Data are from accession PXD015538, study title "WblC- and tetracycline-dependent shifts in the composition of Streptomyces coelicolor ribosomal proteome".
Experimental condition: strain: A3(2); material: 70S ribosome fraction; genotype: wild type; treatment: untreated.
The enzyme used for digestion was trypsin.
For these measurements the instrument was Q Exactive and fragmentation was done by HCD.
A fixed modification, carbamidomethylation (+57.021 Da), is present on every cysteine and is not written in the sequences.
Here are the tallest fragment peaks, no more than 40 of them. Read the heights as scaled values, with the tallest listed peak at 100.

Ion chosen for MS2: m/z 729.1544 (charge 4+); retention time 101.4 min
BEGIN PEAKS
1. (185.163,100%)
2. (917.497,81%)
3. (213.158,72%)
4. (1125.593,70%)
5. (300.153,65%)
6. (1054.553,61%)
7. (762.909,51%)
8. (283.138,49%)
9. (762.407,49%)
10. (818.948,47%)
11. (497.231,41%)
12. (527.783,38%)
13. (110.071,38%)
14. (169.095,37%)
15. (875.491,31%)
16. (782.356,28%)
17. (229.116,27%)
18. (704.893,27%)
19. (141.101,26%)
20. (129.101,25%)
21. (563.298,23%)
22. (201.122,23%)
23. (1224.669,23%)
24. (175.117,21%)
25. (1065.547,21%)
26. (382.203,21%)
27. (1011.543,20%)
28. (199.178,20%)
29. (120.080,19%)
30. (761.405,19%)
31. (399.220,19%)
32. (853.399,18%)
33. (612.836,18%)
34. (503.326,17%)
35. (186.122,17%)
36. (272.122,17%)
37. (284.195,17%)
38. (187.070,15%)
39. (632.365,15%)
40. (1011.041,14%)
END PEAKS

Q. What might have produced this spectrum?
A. VIAPANVDLGDVLIDALVAHGVEEVKTR (secure)

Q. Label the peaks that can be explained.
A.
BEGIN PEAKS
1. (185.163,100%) a2
2. (917.497,81%) y8
3. (213.158,72%) b2
4. (1125.593,70%) y10
5. (300.153,65%) int. IDA
6. (1054.553,61%) y9
7. (762.909,51%) y14^2+i
8. (283.138,49%) int. PAN
9. (762.407,49%) y14^2
10. (818.948,47%) y15^2
11. (497.231,41%) int. PANVD
12. (527.783,38%) y9^2
13. (110.071,38%) imm. H
14. (169.095,37%) int. AP
15. (875.491,31%) y16^2
16. (782.356,28%) ?
17. (229.116,27%) int. DL
18. (704.893,27%) y13^2
19. (141.101,26%) int. AP-CO
20. (129.101,25%) ?
21. (563.298,23%) y10^2
22. (201.122,23%) int. DL-CO
23. (1224.669,23%) y11
24. (175.117,21%) y1
25. (1065.547,21%) b11
26. (382.203,21%) int. PANV
27. (1011.543,20%) y19^2+i
28. (199.178,20%) ?
29. (120.080,19%) ?
30. (761.405,19%) y6
31. (399.220,19%) int. DALV
32. (853.399,18%) ?
33. (612.836,18%) y11^2
34. (503.326,17%) y4
35. (186.122,17%) ?
36. (272.122,17%) int. GDV
37. (284.195,17%) b3
38. (187.070,15%) int. DA
39. (632.365,15%) y5
40. (1011.041,14%) y19^2
END PEAKS